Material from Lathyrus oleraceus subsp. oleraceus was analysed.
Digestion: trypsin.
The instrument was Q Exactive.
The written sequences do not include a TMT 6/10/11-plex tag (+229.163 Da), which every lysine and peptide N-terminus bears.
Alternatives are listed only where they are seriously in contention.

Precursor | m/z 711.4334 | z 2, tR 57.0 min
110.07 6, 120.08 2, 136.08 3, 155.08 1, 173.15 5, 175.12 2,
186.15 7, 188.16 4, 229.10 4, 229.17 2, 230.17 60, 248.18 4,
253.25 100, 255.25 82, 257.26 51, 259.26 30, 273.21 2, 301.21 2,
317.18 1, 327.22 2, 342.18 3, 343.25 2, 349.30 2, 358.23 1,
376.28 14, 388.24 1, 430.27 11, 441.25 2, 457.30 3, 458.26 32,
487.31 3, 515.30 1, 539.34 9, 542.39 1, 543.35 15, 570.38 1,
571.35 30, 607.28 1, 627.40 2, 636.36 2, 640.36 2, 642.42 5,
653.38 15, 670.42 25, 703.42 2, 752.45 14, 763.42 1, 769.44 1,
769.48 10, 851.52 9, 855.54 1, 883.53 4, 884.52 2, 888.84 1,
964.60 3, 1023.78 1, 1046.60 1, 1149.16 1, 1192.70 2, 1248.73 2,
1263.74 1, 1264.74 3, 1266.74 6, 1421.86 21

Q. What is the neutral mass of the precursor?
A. 1420.852 Da, i.e. (m/z − 1.00728) × 2.

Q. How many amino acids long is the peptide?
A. The peptide is 8 residues long.

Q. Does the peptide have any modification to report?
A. The answer is no.

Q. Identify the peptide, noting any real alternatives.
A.
  PMIVVNYK: 99%

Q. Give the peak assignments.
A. 230.17 (tag ion); 458.26 (b2); 571.35 (b3); 670.42 (b4); 1421.86 (p); 653.38 (y3); 543.35 (a3); 376.28 (y1); 752.45 (y4); 430.27 (a2); 769.48 (b5); 851.52 (y5); 539.34 (y2); 642.42 (a4); 883.53 (b6); 964.60 (y6); 136.08 (imm Y); 636.36 (y3-NH3); 327.22 (b1); 855.54 (a6)

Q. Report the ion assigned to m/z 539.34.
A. m/z 539.34 corresponds to y2, i.e. the last 2 residues (YK), charge 1+.

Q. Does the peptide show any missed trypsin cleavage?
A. No missed sites.

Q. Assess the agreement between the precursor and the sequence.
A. theoretical_mz=711.4332; error=+0.3 ppm.

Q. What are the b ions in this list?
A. b1, b2, b3, b4, b5 and b6.